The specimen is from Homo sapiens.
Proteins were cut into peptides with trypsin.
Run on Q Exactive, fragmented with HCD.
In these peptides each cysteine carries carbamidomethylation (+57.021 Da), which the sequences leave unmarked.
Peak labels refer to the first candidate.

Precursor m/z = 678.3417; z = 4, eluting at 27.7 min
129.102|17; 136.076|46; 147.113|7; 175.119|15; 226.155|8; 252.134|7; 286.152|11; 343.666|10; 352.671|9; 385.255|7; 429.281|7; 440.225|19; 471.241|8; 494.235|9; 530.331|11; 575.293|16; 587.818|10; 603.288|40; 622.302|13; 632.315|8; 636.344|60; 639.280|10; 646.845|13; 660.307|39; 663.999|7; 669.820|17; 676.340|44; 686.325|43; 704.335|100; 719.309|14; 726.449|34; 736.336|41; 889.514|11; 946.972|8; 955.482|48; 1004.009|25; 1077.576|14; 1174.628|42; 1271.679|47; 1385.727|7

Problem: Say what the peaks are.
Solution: {"y1 +K": 147.113, "y4 +GPK": 429.281, "y5 +T": 530.331, "y7 +PV": 726.449, "y8 +Y": 889.514, "y10 +GM": 1077.576, "y11 +P": 1174.628, "y11++": 587.818, "y12 +P": 1271.679, "y12++": 636.344, "y13 +N": 1385.727, "y20++": 1004.009, "b2 +RE": 286.152, "b4 +PG": 440.225, "b5 +Y": 603.288, "b6 +T": 704.335, "b6++": 352.671, "y1-H2O": 129.102, "y19-NH3++": 946.972, "b6-H2O": 686.325, "b6-H2O++": 343.666, "a5": 575.293, "a6": 676.340, "int PK": 226.155, "int PPG": 252.134, "int PPGAGN": 494.235, "imm Y": 136.076}

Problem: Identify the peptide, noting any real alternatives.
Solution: REPGYTPPGAGNQNPPGMYPVTGPKK
Certainty: 99%

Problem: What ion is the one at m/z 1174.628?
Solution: m/z 1174.628 is labelled y11, which refers to the last 11 residues (PGMYPVTGPKK), charge 1+.

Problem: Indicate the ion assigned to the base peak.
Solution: The signal at m/z 704.335 corresponds to b6, namely the first 6 residues (REPGYT), charge 1+.